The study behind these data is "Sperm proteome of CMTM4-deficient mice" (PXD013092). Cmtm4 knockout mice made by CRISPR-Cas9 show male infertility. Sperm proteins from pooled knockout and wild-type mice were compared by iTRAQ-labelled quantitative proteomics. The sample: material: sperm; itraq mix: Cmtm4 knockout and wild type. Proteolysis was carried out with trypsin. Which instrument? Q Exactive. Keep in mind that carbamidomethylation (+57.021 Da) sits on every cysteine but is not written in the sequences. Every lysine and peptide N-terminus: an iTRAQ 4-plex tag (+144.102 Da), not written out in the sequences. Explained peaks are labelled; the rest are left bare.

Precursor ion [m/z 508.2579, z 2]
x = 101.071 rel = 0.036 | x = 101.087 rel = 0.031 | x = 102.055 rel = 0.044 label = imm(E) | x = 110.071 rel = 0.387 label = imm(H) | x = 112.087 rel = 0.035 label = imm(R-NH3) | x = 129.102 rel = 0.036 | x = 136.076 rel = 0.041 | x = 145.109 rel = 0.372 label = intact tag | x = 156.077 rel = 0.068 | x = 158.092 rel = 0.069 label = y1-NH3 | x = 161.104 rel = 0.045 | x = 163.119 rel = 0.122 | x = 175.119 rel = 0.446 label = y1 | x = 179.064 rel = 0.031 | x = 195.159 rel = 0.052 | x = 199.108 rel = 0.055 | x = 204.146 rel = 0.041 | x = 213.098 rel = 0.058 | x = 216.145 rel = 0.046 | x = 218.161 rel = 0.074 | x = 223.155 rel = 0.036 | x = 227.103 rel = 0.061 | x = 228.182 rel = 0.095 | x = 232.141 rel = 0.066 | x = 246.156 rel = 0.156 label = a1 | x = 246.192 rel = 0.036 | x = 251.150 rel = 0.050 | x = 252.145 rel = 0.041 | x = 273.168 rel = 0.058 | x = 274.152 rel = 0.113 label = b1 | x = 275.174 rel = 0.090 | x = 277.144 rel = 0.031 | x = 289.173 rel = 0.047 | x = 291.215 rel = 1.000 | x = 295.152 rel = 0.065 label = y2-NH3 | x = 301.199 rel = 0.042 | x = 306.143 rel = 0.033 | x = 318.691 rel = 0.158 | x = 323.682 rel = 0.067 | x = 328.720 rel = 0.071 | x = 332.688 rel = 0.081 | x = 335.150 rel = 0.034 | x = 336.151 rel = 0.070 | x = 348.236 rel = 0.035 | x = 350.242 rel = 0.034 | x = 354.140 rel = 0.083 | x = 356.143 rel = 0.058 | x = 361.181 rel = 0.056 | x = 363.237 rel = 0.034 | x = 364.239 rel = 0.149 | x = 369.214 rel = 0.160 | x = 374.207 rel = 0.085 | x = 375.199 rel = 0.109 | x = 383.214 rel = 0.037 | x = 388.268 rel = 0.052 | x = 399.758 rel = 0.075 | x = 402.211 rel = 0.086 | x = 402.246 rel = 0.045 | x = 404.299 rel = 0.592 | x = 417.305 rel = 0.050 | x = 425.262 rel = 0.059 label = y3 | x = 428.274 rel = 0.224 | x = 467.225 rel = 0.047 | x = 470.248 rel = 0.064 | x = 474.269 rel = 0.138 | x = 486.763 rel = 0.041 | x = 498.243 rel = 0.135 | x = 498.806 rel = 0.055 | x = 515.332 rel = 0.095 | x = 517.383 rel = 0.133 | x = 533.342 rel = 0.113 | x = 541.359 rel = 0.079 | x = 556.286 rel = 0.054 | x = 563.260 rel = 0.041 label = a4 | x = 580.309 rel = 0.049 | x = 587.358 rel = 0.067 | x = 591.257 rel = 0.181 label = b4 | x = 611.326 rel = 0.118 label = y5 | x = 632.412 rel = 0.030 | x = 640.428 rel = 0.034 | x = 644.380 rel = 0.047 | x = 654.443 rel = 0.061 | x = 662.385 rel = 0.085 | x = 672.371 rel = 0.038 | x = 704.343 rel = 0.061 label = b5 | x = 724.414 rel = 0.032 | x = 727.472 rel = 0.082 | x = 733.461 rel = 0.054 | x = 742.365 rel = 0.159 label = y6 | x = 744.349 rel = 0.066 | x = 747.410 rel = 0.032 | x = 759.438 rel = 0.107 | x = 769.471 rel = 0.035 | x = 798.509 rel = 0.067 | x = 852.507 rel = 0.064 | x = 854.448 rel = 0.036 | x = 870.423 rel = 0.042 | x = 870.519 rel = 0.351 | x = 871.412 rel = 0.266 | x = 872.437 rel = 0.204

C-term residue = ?
It is arginine (R).

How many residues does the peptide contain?
Residue count: 7.

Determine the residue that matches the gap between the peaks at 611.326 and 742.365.
The match is methionine (M): gap 131.039, residue mass 131.040.

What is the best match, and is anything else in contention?
EMGEIHR (0.95)

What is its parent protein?
Epithelial cell adhesion molecule (Epcam, Q99JW5), residues 305 to 311 (other genes whose proteins hold it: 1).

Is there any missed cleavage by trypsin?
There are none.

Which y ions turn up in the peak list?
y1, y3, y5 and y6.